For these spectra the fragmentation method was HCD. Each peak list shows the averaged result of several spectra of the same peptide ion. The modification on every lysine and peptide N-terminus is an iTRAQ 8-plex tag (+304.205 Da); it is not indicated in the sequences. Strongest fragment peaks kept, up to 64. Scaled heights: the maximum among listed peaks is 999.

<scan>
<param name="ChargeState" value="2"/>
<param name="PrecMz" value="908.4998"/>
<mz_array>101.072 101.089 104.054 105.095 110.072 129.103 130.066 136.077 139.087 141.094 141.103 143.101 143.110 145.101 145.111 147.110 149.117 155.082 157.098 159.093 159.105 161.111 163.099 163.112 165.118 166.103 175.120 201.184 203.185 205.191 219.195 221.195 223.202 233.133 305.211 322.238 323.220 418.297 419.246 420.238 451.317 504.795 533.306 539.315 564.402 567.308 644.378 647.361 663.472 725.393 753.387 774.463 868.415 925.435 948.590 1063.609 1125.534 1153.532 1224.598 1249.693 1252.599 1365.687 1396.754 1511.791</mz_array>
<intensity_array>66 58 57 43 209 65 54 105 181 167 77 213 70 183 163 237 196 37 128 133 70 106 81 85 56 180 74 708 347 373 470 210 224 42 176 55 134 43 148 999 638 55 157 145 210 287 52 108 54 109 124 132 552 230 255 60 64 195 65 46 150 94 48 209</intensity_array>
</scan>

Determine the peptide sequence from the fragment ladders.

The precursor m/z of 908.4998 at charge 2+ translates to a neutral mass of 1814.985 Da.

In the y series, reading runs from the C-terminus and begins at water plus a proton (19.018):
y1 451.317: +432.299 = K(+304.21)
y2 564.402: +113.085 = L/I
y3 663.472: +99.070 = V
y ion 948.590: +285.118 = a gap, not read here
y ion 1063.609: +115.019 = D
y ion 1249.693: +186.084 = W
y ion 1396.754: +147.061 = F
Delta (MH+ - last y): 419.24 = D with the terminal +304.21

From the N-terminus, the b series, with one proton (1.007) as its origin:
b1 420.238: +419.231 = D with the terminal +304.21
b2 567.308: +147.070 = F
b3 753.387: +186.079 = W
b4 868.415: +115.028 = D
b5 925.435: +57.020 = G
b7 1153.532: +228.097 = a gap (could be D + L/I, or E + V, or M + P, or N + N, in either order)
b8 1252.599: +99.067 = V
b9 1365.687: +113.088 = L/I
Delta (MH+ - H2O - last b): 432.29 = K(+304.21)

From these steps alone: DFWDG<228.097>VLK. Mass does not tell L from I, so L stands for either.

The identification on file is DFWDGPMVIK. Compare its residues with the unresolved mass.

The gap of 228.097 is PM, calculated 228.093.
Its calculated mass is 1814.985 Da, and the precursor gives 1814.985.

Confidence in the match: 0.99
Peak labels:
  420.238 b1
  451.317 y1
  868.415 b4
  567.308 b2
  948.590 y6
  925.435 b5
  564.402 y2
  1153.532 b7
  305.211 cleaved tag
  1252.599 b8
  539.315 a2
  159.093 imm. W
  753.387 b3
  725.393 a3
  1365.687 b9
  1224.598 a8
  1125.534 a7
  1063.609 y7
  104.054 imm. M
  663.472 y3
  1396.754 y9
  1249.693 y8